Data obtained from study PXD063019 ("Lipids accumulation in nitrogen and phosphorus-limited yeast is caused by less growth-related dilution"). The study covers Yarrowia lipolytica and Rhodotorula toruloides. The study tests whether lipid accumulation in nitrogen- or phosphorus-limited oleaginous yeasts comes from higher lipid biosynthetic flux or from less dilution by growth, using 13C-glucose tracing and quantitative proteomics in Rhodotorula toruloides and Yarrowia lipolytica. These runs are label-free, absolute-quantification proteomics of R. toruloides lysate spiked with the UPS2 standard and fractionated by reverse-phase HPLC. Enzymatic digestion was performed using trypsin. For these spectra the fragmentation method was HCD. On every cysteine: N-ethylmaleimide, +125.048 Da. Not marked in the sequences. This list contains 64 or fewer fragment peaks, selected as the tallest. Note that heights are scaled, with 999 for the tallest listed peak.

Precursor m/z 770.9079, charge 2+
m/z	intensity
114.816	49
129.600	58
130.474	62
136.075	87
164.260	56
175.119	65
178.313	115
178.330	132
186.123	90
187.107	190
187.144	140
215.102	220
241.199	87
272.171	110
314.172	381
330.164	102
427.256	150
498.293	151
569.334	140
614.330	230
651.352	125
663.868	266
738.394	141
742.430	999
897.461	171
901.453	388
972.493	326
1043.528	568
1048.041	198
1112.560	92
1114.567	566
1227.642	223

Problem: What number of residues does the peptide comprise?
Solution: 14 amino acid residues.

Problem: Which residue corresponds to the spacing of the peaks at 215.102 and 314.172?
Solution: Gap 99.070: valine (V), residue mass 99.068.

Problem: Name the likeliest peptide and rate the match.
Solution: DVVLAAAYSHELPR
ID confidence: high, 99%

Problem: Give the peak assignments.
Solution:
136.075  immonium Y
175.119  y1
187.107  a2
215.102  b2
272.171  y2
314.172  b3
427.256  b4
498.293  b5
569.334  b6
614.330  y11^2
651.352  y5
663.868  y12^2
738.394  y6
901.453  y7
972.493  y8
1043.528  y9
1114.567  y10
1227.642  y11

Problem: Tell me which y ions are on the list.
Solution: y1, y2, y5, y6, y7, y8, y9, y10, y11 and y12.

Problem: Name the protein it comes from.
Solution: Phosphatidylinositol-bisphosphatase (Rt10032_c17g5864, A0A511KNC3, Rhodotorula toruloides), residues 72 to 85; the same sequence is also encoded elsewhere (other genes: 2).

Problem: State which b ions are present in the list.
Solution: b2, b3, b4, b5 and b6.

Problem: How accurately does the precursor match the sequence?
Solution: Since the calculated m/z is 770.9095, the error works out to -2.1 ppm.